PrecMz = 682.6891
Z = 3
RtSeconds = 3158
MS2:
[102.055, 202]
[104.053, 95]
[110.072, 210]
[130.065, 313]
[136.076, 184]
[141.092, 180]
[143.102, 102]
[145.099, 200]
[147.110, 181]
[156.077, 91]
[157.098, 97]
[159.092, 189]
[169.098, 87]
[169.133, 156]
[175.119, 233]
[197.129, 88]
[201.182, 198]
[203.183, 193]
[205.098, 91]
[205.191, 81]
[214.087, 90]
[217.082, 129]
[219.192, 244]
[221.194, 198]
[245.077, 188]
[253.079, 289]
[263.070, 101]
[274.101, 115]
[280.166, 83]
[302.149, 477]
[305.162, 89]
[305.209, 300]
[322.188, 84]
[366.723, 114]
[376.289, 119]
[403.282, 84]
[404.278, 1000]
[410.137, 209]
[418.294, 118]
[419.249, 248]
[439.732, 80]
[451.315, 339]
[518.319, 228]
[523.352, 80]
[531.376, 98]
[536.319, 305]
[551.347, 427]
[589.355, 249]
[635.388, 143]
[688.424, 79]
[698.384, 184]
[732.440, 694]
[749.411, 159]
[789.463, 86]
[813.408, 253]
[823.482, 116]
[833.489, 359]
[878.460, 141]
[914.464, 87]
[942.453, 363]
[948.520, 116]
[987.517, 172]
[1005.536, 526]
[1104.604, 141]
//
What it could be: {"(itraq8)-VFM(ox)DEVGDTPVTIFR": "high, 99%"}
PTMs: an iTRAQ 8-plex tag on the N-terminus and oxidation on M3; Chemical formula: C85[13C]7H144N21[15N]O28S; Calculated mass: 2045.0446 Da; Error: +0.4 ppm; Backbone bonds with an ion: 13 of 14; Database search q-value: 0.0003; From protein: T-complex protein 1 subunit theta (C7M84_009137, A0A3R7QPD2); Residues: 350-364; Observed mass: 2045.045 Da; Stretches of unproven order: T12-I13
Ion assignments:
175.12	y1
322.19	y2
536.32	y4
635.39	y5
732.44	y6
366.72	y6 2+
833.49	y7
948.52	y8
1005.54	y9
1104.60	y10
404.28	b1
551.35	b2
698.38	b3
813.41	b4
942.45	b5
305.16	y2-NH3
987.52	y9-H2O
749.41	b4-CH4SO
878.46	b5-CH4SO
376.29	a1
523.35	a2
914.46	a5
157.10	internal VG
169.13	internal PV-CO
197.13	internal PV
217.08	internal DT
245.08	internal DE
263.07	internal M(ox)D
274.10	internal GDT
410.14	internal FM(ox)D
102.06	E immonium
104.05	M immonium

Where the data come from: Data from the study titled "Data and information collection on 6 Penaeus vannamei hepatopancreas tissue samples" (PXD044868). Species sampled: Penaeus vannamei. Experimental condition: material: hepatopancreas; treatment: white spot syndrome virus infection; time: 12 h post infection. The enzyme used for digestion was trypsin. Acquisition instrument: Q Exactive HF.